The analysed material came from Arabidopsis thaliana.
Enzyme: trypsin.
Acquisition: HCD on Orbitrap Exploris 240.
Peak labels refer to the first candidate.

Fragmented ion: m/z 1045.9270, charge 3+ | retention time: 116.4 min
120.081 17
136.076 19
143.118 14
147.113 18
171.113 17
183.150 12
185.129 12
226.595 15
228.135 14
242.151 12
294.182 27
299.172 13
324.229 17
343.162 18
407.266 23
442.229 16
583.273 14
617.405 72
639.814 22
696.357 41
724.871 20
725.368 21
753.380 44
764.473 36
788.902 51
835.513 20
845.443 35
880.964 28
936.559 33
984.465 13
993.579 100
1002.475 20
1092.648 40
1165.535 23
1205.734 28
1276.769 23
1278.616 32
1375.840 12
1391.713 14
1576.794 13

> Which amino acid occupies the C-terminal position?
Lysine (K)

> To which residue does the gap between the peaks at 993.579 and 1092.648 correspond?
The separation is 99.069, consistent with valine (V) at residue mass 99.068.

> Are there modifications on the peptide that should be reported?
Nope.

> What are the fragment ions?
147.11: y1+
294.18: y2+
407.27: y3+
617.41: y5+
764.47: y6+
835.51: y7+
936.56: y8+
993.58: y9+
1092.65: y10+
1205.73: y11+
1276.77: y12+
1375.84: y13+
171.11: b2+
228.14: b3+
343.16: b4+
442.23: b5+
1002.48: b11+
1165.54: b12+
1278.62: b13+
1391.71: b14+
1576.79: b17+
984.47: b11-H2O+
143.12: a2+
185.13: int. AI
242.15: int. GAI
299.17: int. IGGA
324.23: int. PIL
120.08: immonium F
136.08: immonium Y

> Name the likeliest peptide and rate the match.
AVGDVSSDGTIYLIGGAIAVALVGTAFPILFK
Match confidence: 0.99

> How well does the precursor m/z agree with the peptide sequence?
+10.3 ppm, based on a calculated m/z of 1045.9162.